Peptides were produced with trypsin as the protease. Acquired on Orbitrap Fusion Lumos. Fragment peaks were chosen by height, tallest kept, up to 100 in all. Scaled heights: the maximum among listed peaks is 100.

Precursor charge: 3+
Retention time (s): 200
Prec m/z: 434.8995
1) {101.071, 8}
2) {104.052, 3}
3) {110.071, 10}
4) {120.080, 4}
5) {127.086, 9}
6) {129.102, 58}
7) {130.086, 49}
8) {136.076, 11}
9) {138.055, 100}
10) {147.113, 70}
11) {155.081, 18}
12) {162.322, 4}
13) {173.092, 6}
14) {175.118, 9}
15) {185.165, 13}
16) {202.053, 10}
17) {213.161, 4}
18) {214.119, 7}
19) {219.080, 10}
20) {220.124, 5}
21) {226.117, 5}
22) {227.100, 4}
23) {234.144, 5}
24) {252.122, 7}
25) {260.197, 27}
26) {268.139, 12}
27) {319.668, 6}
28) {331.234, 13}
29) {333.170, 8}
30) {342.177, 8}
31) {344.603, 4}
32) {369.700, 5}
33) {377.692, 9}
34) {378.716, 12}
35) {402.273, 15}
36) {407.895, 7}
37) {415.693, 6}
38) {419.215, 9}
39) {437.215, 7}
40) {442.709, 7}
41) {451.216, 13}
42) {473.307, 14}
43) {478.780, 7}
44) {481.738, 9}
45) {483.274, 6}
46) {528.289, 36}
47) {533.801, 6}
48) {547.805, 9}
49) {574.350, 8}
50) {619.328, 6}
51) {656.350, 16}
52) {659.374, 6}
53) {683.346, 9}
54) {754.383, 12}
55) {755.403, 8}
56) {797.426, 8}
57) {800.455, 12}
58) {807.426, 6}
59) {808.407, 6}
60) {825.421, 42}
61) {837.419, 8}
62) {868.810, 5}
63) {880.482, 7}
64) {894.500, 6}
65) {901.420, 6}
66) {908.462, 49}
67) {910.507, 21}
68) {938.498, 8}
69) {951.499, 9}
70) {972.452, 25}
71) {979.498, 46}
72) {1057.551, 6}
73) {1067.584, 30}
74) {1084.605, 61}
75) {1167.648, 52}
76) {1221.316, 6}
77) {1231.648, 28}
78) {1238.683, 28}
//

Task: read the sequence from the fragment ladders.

The precursor, m/z 434.8995 with charge state 3+, has neutral mass 1301.677 Da.

y ions in order from the C-terminus, measured from water plus a proton (19.018):
y1 147.113: +128.095 = K
y2 260.197: +113.084 = L/I
y3 331.234: +71.037 = A
y4 402.273: +71.039 = A
y5 473.307: +71.034 = A
y6 574.350: +101.043 = T
y8 800.455: +226.105 = perhaps E + P (order unknown)
y10 1084.605: +284.150 = perhaps Q + R (order unknown)
y11 1231.648: +147.043 = M(+15.99)
Delta (MH+ - last y): 71.04 = A

Reading the b ions from the N-terminus, with a proton (1.007) as the start:
b2 219.080: +218.073 = perhaps A + M(+15.99), or M + S (order unknown)
b? 901.420: +682.340 = a gap that this step does not resolve
b? 972.452: +71.032 = A
Step from the final b ion to the whole peptide (MH+ - H2O): 312.22 = tentatively R + R

These singly charged ions give only part of the sequence: AM[Oxidation](284.150 Da)(226.105 Da)TAAALK. Mass does not tell L from I, so L stands for either.

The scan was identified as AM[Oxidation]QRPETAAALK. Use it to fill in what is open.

- QR: calculated 284.160, observed 284.150
- PE: calculated 226.095, observed 226.105
Its calculated mass is 1301.676 Da, and the precursor gives 1301.677.

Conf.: 99%
Peaks accounted for: 101.071 [imm Q]; 104.052 [imm M]; 129.102 [y1-H2O]; 130.086 [y1-NH3]; 147.113 [y1]; 155.081 [b2-CH4SO]; 214.119 [AAA internal]; 219.080 [b2]; 252.122 [b4++]; 260.197 [y2]; 331.234 [y3]; 402.273 [y4]; 415.693 [b7++]; 451.216 [b8++]; 473.307 [y5]; 478.780 [y9++]; 533.801 [y10-H2O++]; 574.350 [y6]; 800.455 [y8]; 837.419 [b8-CH4SO]; 901.420 [b8]; 908.462 [b9-CH4SO]; 972.452 [b9]; 979.498 [b10-CH4SO]; 1067.584 [y10-NH3]; 1084.605 [y10]; 1167.648 [y11-CH4SO]; 1231.648 [y11]